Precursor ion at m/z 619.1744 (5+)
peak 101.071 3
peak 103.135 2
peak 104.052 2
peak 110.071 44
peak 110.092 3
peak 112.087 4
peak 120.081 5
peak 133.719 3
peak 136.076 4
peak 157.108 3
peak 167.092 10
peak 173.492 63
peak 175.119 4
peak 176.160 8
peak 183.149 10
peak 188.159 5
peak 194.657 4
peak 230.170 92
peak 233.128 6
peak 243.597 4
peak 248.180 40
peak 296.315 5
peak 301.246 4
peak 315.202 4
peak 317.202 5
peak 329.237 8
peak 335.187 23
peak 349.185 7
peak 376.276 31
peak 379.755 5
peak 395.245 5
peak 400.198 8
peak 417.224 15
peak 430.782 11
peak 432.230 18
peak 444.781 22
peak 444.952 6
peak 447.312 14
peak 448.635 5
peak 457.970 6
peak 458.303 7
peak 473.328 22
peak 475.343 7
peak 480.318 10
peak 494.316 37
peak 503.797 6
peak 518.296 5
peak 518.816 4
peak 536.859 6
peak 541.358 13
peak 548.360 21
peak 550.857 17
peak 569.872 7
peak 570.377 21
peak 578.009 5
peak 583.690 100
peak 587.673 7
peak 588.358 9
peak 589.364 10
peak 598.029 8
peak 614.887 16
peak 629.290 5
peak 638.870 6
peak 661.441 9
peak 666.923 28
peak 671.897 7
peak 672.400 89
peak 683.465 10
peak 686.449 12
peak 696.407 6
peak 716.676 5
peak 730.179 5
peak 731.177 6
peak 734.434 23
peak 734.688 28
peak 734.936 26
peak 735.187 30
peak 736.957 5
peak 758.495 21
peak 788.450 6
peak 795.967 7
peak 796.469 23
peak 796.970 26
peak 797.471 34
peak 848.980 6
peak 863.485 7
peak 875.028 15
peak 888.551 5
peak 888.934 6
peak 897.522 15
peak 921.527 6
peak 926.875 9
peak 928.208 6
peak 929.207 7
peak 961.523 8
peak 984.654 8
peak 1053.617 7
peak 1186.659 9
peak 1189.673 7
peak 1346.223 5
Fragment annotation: imm Q (101.071); imm R-NH3 (112.087); imm Y (136.076); intact tag (230.170); b1+ (317.202); int PPGP (349.185); y1+ (376.276); b3++ (395.245); int PYR (417.224); b2+ (432.230); b4++ (444.781); y9+++ (444.952); y2+ (473.328); b5++ (494.316); y6++ (541.358); b6++ (550.857); y7++ (569.872); y12+++ (583.690); b7++ (614.887); y9++ (666.923); b8++ (672.400); y12++ (875.028); b4+ (888.551); y5+ (984.654)
Best hit: (tmt)-SDK(tmt)VVIQDPYRPPGPPGK(tmt)PK(tmt), probability 99%
Chemical formula: C131[13C]16H239N31[15N]4O36
Calculated mass: 3090.8365 Da
Intensity explained: 41%
Bond coverage: 14 of 19
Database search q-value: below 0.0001
Measured neutral mass: 3090.836 Da
Another precursor seems to contribute: (tmt)-VIM(ox)VTGDHPITAK(tmt) (3+), giving y2+ (447.312); y3+ (548.360); y4+ (661.441); y5+ (758.495); b7+ (961.523)

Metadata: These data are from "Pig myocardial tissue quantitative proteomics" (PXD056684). The sample was prepared from Sus scrofa domesticus. Experimental condition: strain: Large White; material: myocardial tissue. The digest was prepared with trypsin. The spectra come from Orbitrap Fusion, and fragmentation was by HCD.